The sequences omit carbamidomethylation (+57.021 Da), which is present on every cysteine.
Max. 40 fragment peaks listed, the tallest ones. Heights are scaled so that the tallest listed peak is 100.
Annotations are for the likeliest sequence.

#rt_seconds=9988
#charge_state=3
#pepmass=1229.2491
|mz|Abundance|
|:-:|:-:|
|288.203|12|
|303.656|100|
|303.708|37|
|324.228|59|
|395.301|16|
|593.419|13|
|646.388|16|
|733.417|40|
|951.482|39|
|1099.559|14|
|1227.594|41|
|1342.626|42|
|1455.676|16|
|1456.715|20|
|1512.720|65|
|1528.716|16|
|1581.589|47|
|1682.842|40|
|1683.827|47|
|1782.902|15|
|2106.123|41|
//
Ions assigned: {"1512.72": "y14+", "324.23": "internal PLL", "1581.59": "b15+", "1342.63": "y12+", "1227.59": "y11+", "1682.84": "y16+", "733.42": "y7+", "951.48": "y9+", "646.39": "y6+", "288.20": "y2+"}
Leading candidate: WAGMCGEM(ox)AGDQTAVPLLVGIGLDEFSMSATSVLR - 45%; or WAGM(ox)CGEMAGDQTAVPLLVGIGLDEFSMSATSVLR - 40%
Neutral mass: 3684.725 Da

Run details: Origin (species): Streptococcus mutans serotype C. Experimental condition: material: cytoplasmic membrane; medium: Terleckyj defined medium; genotype: wild type. Peptides were generated by digestion with trypsin. Source instrument: Q Exactive HF.